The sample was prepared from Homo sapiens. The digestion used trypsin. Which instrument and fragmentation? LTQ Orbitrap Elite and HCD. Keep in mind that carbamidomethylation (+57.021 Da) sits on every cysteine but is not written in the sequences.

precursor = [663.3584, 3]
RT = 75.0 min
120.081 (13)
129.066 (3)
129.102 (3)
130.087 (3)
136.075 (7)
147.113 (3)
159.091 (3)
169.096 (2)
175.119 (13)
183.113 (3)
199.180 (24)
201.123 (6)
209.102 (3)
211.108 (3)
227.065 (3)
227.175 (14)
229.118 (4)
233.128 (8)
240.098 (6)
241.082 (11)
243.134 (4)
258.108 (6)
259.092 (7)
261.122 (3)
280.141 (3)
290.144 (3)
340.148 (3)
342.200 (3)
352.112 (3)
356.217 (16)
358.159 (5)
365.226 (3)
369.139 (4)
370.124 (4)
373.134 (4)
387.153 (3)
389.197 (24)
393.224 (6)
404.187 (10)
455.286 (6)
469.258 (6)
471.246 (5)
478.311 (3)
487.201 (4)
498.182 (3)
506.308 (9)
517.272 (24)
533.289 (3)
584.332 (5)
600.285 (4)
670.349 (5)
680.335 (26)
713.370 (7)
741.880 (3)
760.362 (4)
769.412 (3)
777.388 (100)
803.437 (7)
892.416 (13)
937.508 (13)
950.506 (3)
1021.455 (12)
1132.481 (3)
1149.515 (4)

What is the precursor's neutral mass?
Subtract 1.00728 from the m/z and multiply the result by 3: 1987.053 Da.

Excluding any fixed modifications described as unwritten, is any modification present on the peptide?
No modifications to list.

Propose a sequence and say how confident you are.
LAAHLPAEFTPAVHASLDK [confident]

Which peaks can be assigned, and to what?
120.081 immonium F, 129.102 y1-H2O, 130.087 y1-NH3, 147.113 y1, 365.226 a4, 393.224 b4, 469.258 y9++, 478.311 a5, 506.308 b5, 517.272 b10-H2O++, 533.289 y5, 670.349 y6, 741.880 y14++, 769.412 y7, 803.437 b8, 937.508 y9, 950.506 b9

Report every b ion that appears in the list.
b4, b5, b8 and b9.

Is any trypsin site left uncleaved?
There are none.

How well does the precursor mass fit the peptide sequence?
Compared with the calculated m/z (663.3582), the error amounts to +0.3 ppm.

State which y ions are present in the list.
y1, y5, y6, y7, y9 and y14.